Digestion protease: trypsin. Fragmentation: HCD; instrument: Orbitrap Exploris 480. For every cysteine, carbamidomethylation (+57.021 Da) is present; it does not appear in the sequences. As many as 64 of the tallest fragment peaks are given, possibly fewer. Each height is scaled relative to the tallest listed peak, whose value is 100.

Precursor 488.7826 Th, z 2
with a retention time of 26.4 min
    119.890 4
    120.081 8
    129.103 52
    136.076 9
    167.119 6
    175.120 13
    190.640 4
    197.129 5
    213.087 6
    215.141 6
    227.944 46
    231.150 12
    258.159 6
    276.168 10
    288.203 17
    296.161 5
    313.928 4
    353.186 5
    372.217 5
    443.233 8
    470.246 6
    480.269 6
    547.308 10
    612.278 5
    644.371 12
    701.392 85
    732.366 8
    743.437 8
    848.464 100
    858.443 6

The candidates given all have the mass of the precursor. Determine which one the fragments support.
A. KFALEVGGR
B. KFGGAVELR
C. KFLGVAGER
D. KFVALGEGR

(B)
In terms of matched b and y ions, the counts are 4 for A, 6 for B, 4 for C and 4 for D.

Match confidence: 99%
Fragment assignments:
- 120.081: imm(F)
- 175.120: y1
- 258.159: b2-H2O
- 276.168: b2
- 288.203: y2
- 443.233: b5-H2O
- 480.269: precursor-NH3++
- 644.371: y6
- 701.392: y7
- 848.464: y8